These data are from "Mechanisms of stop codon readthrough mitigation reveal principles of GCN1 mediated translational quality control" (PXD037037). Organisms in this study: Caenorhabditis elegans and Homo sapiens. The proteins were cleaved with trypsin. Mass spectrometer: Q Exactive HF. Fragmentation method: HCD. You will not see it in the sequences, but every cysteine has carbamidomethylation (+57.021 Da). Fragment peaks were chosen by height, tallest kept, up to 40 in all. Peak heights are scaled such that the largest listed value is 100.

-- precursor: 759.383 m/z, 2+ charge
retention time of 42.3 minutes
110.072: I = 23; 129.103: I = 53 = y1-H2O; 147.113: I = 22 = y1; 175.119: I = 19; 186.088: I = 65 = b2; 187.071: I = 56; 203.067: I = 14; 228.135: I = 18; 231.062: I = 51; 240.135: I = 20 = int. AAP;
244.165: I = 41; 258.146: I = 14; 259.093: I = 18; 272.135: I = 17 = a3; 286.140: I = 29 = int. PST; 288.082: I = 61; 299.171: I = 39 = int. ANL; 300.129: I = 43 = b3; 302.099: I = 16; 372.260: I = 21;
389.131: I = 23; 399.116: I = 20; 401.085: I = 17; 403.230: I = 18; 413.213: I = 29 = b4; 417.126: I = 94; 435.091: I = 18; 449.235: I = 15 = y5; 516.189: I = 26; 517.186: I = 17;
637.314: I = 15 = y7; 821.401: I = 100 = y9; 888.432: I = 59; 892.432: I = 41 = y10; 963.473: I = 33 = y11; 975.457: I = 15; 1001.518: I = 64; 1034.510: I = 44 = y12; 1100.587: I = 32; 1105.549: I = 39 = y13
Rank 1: NANLAAAAPSTSSGASK
ID confidence: almost certain, 99%
Theoretical neutral mass: 1516.7481 Da | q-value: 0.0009 | Protein match: Ribosome-binding protein 1 (tcc-1, Q9GRZ9) | Protein positions: 497-513 | Termini: one end was not made by the enzyme